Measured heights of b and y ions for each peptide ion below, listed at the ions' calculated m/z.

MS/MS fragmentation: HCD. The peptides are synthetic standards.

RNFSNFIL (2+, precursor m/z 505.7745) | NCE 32
132.102 110 y1
245.186 70 y2
271.151 10 b2
383.685 40 b6++
418.220 40 b3
619.295 809 b5
766.363 999 b6
879.447 100 b7

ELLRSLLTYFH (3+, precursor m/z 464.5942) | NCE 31
156.077 999 y1
243.134 20 b2
284.132 50 y4++
303.145 569 y2
340.674 20 y5++
466.208 240 y3
512.319 10 b4
518.782 50 y8++
567.256 490 y4
575.324 190 y9++
599.351 50 b5
631.866 30 y10++
680.340 190 y5
712.435 110 b6
825.519 30 b7

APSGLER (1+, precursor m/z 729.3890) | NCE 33
169.097 70 b2
175.119 999 y1
256.129 70 b3
313.151 160 b4
426.235 200 b5
474.267 110 y4
555.277 220 b6
561.299 240 y5

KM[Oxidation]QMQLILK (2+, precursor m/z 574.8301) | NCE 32
147.113 999 y1
260.197 679 y2
332.151 94 b5++
373.281 94 y3
388.693 75 b6++
404.196 38 b3
486.365 57 y4
510.783 57 y8++
614.424 57 y5
663.295 189 b5
745.464 151 y6
776.379 396 b6
873.523 283 y7
889.463 283 b7
1002.547 57 b8
1020.558 189 y8

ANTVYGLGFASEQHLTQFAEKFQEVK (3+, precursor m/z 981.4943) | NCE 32
147.113 90 y1
186.087 470 b2
246.181 110 y2
287.135 989 b3
386.203 180 b4
503.282 150 y4
650.351 270 y5
719.372 50 b7
734.396 30 y12++
778.446 210 y6
802.925 70 y13++
866.954 60 y14++
907.488 120 y7
931.476 50 y15++
974.992 250 y16++
978.525 190 y8
1010.510 340 y17++
1084.045 260 y18++
1112.555 839 y19++
1125.594 190 y9
1169.097 190 y20++
1197.608 809 y21++
1253.652 90 y10
1279.140 999 y22++
1328.674 90 y23++
1354.700 310 y11
1379.198 40 y24++
1467.784 150 y12
1604.843 130 y13
1732.902 40 y14

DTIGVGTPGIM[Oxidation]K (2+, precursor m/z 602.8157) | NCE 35
147.113 50 y1
217.082 390 b2
294.148 280 y2
330.166 80 b3
387.187 430 b4
407.232 50 y3
464.254 50 y4
486.256 30 b5
561.307 999 y5
644.325 30 b7
662.354 100 y6
719.376 559 y7
818.444 130 y8
875.466 519 y9
988.550 60 y10

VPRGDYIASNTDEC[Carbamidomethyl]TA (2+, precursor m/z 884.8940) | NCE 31
191.103 350 y2
351.133 380 y3
353.230 70 b3
480.176 90 y4
525.278 260 b5
537.272 70 b10++
587.796 130 b11++
645.310 370 b12++
688.341 280 b6
709.831 270 b13++
801.425 839 b7
872.462 999 b8
959.495 390 b9
1073.537 480 b10
1174.585 140 b11
1289.612 460 b12
1418.655 509 b13
1578.685 100 b14

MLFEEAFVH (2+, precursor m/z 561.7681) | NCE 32
156.077 999 y1
237.129 50 y4++
245.132 699 b2
255.145 539 y2
392.200 90 b3
402.214 230 y3
439.706 50 y7++
473.251 260 y4
602.293 420 y5
731.336 460 y6
878.404 829 y7
991.488 170 y8

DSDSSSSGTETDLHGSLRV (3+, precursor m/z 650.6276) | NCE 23
118.086 40 y1
203.066 270 b2
318.093 240 b3
334.696 20 y6++
391.238 30 y7++
405.125 220 b4
492.157 70 b5
499.275 50 y9++
531.325 100 y5
563.796 80 y10++
579.189 50 b6
614.320 110 y11++
642.831 589 y12++
666.221 20 b7
668.384 70 y6
686.347 669 y13++
729.863 999 y14++
773.379 919 y15++
781.468 30 y7
816.895 659 y16++
874.408 559 y17++
997.543 30 y9
1126.585 20 y10

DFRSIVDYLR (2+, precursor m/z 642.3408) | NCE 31
175.119 100 y1
419.204 20 b3
451.266 220 y3
511.293 20 y8++
566.293 20 y4
584.827 999 y9++
665.362 30 y5
718.388 60 b6
778.446 20 y6
833.415 170 b7
865.478 60 y7
996.479 40 b8
1109.563 30 b9

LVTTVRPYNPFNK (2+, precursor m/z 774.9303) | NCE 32
147.113 150 y1
213.160 290 b2
261.156 420 y2
314.207 40 b3
408.224 40 y3
415.255 20 b4
505.277 340 y4
522.795 110 b9++
571.322 40 b10++
618.330 30 y10++
619.320 40 y5
668.854 210 y11++
670.425 180 b6
718.388 90 y12++
879.436 100 y7
930.541 100 b8
1035.537 80 y8
1044.584 999 b9
1134.605 40 y9
1235.653 80 y10
1288.705 290 b11
1336.701 300 y11
1402.748 140 b12
1435.769 20 y12

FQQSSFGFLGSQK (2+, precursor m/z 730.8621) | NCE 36
147.113 170 y1
275.171 190 y2
276.134 999 b2
362.203 330 y3
404.193 110 b3
419.225 949 y4
532.309 609 y5
679.377 230 y6
736.399 579 y7
883.467 290 y8
970.499 250 y9
1057.531 370 y10
1185.590 160 y11

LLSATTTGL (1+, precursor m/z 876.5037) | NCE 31
189.123 216 y2
227.175 999 b2
290.171 982 y3
314.207 733 b3
385.245 400 b4
391.219 416 y4
486.292 799 b5
492.266 416 y5
587.340 350 b6
745.409 200 b8

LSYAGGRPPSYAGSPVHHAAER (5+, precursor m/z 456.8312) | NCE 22
175.119 20 y1
201.123 200 b2
306.163 220 y8+++
335.174 70 y9+++
354.181 70 y10+++
360.680 110 y6++
364.187 30 b3
377.860 110 y11+++
401.714 40 b8++
410.215 30 y7++
435.224 90 b4
446.236 100 y4
450.240 40 b9++
458.741 799 y8++
492.245 30 b5
493.756 240 b10++
502.257 220 y9++
530.768 999 y10++
566.286 669 y11++
575.288 150 b11++
583.295 120 y5
596.968 40 y17+++
610.807 30 b12++
615.975 579 y18+++
639.317 70 b13++
639.654 669 y19+++
647.818 40 y12++
705.368 30 b7
720.354 100 y6
986.505 30 b10